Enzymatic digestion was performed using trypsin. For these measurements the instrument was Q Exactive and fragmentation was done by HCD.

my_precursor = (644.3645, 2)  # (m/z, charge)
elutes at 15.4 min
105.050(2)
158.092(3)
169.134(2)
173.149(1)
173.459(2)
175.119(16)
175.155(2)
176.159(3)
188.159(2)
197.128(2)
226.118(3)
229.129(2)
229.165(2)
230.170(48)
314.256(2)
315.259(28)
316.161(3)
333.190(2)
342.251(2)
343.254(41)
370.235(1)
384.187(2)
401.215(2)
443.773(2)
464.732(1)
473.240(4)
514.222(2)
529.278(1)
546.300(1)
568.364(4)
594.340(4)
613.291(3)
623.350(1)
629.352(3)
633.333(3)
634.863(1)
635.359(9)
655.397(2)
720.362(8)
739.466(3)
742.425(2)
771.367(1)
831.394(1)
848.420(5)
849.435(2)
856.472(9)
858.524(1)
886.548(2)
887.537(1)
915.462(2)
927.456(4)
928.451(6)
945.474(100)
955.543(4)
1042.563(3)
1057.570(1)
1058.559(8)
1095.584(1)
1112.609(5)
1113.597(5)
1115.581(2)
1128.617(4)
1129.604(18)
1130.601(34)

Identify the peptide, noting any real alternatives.
[+229.1629]-LPQSSNVSAR (confidence 0.99)

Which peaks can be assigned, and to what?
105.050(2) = none
158.092(3) = y1-NH3
169.134(2) = none
173.149(1) = none
173.459(2) = none
175.119(16) = y1
175.155(2) = none
176.159(3) = none
188.159(2) = none
197.128(2) = none
226.118(3) = int. PQ
229.129(2) = y2-NH3
229.165(2) = none
230.170(48) = whole tag
314.256(2) = none
315.259(28) = a1
316.161(3) = y3-NH3
333.190(2) = y3
342.251(2) = none
343.254(41) = b1
370.235(1) = none
384.187(2) = none
401.215(2) = none
443.773(2) = none
464.732(1) = y9-NH3^2+
473.240(4) = y9^2+
514.222(2) = int. PQSSN
529.278(1) = none
546.300(1) = y5
568.364(4) = b3
594.340(4) = none
613.291(3) = int. PQSSNV
623.350(1) = none
629.352(3) = none
633.333(3) = y6
634.863(1) = none
635.359(9) = p-H2O^2+
655.397(2) = b4
720.362(8) = y7
739.466(3) = none
742.425(2) = b5
771.367(1) = none
831.394(1) = y8-NH3
848.420(5) = y8
849.435(2) = none
856.472(9) = b6
858.524(1) = none
886.548(2) = none
887.537(1) = none
915.462(2) = none
927.456(4) = y9-H2O
928.451(6) = y9-NH3
945.474(100) = y9
955.543(4) = b7
1042.563(3) = b8
1057.570(1) = none
1058.559(8) = none
1095.584(1) = none
1112.609(5) = none
1113.597(5) = none
1115.581(2) = none
1128.617(4) = none
1129.604(18) = none
1130.601(34) = none

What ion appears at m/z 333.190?
It is y3 at m/z 333.190: the last 3 residues (SAR), charge 1+.

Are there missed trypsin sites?
None present.

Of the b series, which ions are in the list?
b1, b3, b4, b5, b6, b7 and b8.